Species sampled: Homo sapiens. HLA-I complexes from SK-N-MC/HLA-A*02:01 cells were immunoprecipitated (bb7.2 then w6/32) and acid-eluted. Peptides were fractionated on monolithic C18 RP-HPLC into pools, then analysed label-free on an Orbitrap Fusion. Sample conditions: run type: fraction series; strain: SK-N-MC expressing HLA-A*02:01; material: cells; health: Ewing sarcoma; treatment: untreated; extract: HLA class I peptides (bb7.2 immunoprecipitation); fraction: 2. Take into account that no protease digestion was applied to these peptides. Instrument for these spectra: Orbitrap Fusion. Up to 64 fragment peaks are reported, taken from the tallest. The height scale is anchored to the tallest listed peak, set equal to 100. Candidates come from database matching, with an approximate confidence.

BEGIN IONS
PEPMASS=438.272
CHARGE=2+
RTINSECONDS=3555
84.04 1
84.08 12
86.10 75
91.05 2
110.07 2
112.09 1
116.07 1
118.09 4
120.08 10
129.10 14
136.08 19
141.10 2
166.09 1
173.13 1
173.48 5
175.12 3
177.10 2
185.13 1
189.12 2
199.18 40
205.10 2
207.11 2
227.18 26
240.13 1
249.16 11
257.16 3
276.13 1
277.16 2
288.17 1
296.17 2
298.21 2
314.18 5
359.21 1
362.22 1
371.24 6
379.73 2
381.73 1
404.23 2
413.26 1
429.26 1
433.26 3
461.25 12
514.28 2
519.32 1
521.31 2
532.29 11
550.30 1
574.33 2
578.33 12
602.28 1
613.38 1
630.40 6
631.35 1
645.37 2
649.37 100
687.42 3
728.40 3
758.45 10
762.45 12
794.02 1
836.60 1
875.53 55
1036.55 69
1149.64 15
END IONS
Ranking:
* LLAGKGFAV (very strong, 99%)
Calculated monoisotopic mass: 874.5276 Da | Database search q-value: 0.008 | Neutral mass: 874.529 Da
Annotation: 118.09 [y1], 189.12 [y2], 521.31 [y5], 578.33 [y6], 649.37 [y7], 762.45 [y8], 381.73 [y8 2+], 227.18 [b2], 298.21 [b3], 687.42 [b7], 758.45 [b8], 379.73 [b8 2+], 199.18 [a2], 429.26 [precursor-H2O 2+], 875.53 [precursor], 177.10 [internal GF-CO], 185.13 [internal LA], 205.10 [internal GF], 257.16 [internal AGK], 276.13 [internal GFA], 314.18 [internal AGKG], 404.23 [internal KGFA], 84.08 [Imm-K-NH3], 86.10 [Imm-L/I], 120.08 [Imm-F]